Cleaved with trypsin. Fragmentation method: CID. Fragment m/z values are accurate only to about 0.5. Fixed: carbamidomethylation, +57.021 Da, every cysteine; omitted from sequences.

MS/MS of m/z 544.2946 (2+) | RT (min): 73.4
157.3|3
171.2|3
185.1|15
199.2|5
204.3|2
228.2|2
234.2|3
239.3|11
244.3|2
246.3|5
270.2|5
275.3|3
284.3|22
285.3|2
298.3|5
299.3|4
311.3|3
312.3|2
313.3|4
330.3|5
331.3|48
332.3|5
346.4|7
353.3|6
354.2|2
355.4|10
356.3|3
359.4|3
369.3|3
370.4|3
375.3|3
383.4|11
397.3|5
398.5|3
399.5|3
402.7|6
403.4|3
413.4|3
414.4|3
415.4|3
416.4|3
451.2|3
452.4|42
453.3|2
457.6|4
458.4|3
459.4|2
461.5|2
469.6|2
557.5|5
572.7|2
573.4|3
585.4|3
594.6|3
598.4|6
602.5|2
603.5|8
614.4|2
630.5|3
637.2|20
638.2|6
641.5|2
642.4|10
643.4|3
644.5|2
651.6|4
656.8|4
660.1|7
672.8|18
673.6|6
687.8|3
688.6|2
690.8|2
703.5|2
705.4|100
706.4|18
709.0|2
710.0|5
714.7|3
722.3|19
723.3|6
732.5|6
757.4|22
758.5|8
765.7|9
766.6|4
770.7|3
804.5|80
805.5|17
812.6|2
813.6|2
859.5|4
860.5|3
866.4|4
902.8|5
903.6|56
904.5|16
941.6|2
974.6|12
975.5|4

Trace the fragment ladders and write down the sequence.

The precursor is at m/z 544.2946, its charge is 2+, and its neutral mass is 1086.575 Da.

Beginning at water plus a proton (19.018), read the y ions from the C-terminus:
y2 234.2: +215.2 = possibly K/Q + S, or N + T
y3 331.3: +97.1 = P
y(n) 705.4: +374.1 = residues left unassigned
y(n) 804.5: +99.1 = V
y(n) 903.6: +99.1 = V
y(n) 974.6: +71.0 = A
The last y ion falls 113.0 short of MH+, which corresponds to L/I

For the b series, read from the N-terminus and start from a proton (1.007):
b2 185.1: +184.1 = possibly A + L/I, or P + S
b3 284.3: +99.2 = V
b4 383.4: +99.1 = V
b6 642.4: +259.0 = possibly C(+57.02) + V, or K/Q + M
b7 757.4: +115.0 = D
b9 941.6: +184.2 = possibly A + L/I, or P + S
Beyond the last b ion, up to the whole peptide (MH+, less water): 128.0 = K/Q

Given the precursor mass, the b ion at 941.6 and the y ion at 234.2 break bonds that are 87.2 apart: S

The steps fix LAVV[259.0]DPS(K/Q), where a mass stands for residues that they leave open. Read L as L or I.

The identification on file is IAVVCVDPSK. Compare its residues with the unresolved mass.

259.0: C[Carbamidomethyl]V, 259.099 by calculation
Peptide mass: 1086.574 Da (calculated).

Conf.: 99%
Peak labels: 157.3 a2 | 185.1 b2 | 234.2 y2 | 284.3 b3 | 331.3 y3 | 355.4 a4 | 383.4 b4 | 452.4 y8 2+ | 642.4 b6 | 643.4 b6 iso1 | 705.4 y6 | 706.4 y6 iso1 | 757.4 b7 | 758.5 b7 iso1 | 804.5 y7 | 805.5 y7 iso1 | 903.6 y8 | 904.5 y8 iso1 | 941.6 b9 | 974.6 y9 | 975.5 y9 iso1